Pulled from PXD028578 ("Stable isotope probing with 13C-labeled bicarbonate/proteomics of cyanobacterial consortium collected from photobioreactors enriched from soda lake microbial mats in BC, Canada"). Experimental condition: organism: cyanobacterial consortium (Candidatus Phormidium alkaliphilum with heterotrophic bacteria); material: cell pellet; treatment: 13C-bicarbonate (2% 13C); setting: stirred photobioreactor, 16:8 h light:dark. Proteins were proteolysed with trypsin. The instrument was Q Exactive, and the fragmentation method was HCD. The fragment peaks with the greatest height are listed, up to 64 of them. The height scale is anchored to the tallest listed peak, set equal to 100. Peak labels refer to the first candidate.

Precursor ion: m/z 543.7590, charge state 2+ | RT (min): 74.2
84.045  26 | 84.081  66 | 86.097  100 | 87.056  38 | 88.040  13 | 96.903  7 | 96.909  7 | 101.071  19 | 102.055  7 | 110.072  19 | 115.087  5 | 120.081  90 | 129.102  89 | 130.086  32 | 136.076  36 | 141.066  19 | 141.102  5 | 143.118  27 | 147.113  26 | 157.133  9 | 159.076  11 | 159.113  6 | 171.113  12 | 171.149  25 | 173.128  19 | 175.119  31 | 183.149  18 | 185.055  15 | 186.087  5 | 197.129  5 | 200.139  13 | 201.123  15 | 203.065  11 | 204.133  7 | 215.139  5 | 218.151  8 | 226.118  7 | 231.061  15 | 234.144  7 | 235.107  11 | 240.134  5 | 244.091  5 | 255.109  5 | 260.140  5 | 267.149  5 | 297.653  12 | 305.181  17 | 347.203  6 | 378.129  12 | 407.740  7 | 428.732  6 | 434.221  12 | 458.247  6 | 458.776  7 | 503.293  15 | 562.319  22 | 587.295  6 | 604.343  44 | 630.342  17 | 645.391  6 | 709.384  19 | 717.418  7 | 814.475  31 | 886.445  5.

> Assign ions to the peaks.
ion	m/z
imm E-H2O	84.045
imm K-NH3	84.081
a1	88.040
imm E	102.055
imm F	120.081
y1-H2O	129.102
y1-NH3	130.086
y1	147.113
a2	203.065
y2	204.133
b2	231.061
y3	305.181
b3	378.129
y7(2+)	428.732
y4	434.221
y5	562.319
y6	709.384

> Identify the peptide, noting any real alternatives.
DDFFKETGK - very strong, 99%

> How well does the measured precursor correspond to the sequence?
The calculated value is m/z 543.7587, and the resulting error is +0.5 ppm.